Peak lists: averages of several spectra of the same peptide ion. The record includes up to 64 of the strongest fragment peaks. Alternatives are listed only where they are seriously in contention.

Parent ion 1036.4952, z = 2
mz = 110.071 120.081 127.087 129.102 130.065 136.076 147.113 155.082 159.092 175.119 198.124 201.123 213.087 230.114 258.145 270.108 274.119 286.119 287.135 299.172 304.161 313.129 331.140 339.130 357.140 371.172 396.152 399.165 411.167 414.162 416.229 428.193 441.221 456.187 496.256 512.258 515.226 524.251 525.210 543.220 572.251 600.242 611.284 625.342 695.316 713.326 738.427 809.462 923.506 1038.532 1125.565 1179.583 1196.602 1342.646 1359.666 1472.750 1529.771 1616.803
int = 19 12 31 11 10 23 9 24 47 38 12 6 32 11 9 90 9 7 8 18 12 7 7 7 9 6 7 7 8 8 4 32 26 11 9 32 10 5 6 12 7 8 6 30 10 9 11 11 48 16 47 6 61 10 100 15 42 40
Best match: GPDWSGIYASDNAILAHER [confident, 99%]
Modifications: none
Formula: C91H134N26O30
Calculated mass: 2070.9759 Da
Matched intensity: 87%
Bond coverage: 17 of 18
Source protein: Asparagine synthetase B [glutamine-hydrolyzing] (asnB, P22106)
Species: Escherichia coli
Order not shown by the fragments: G1-P2
Fragment assignments: H immonium (110.07); a2 (127.09); Y immonium (136.08); b2 (155.08); W immonium (159.09); y1 (175.12); internal-PD (213.09); internal-SGI (258.15); b3 (270.11); internal-WS (274.12); y2-NH3 (287.14); internal-NAI (299.17); y2 (304.16); internal-WSG-H2O (313.13); internal-WSG (331.14); internal-PDW (399.17); a4 (428.19); y3 (441.22); b4 (456.19); y4 (512.26); a5 (515.23); b5-H2O (525.21); b5 (543.22); a6 (572.25); b6 (600.24); y5 (625.34); b7-H2O (695.32); b7 (713.33); y6 (738.43); y7 (809.46); y8 (923.51); y9 (1038.53); y10 (1125.57); y11-NH3 (1179.58); y11 (1196.60); y12-NH3 (1342.65); y12 (1359.67); y13 (1472.75); y14 (1529.77); y15 (1616.80)

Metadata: The biological source of the sample is Escherichia coli. Fragmentation was carried out by HCD.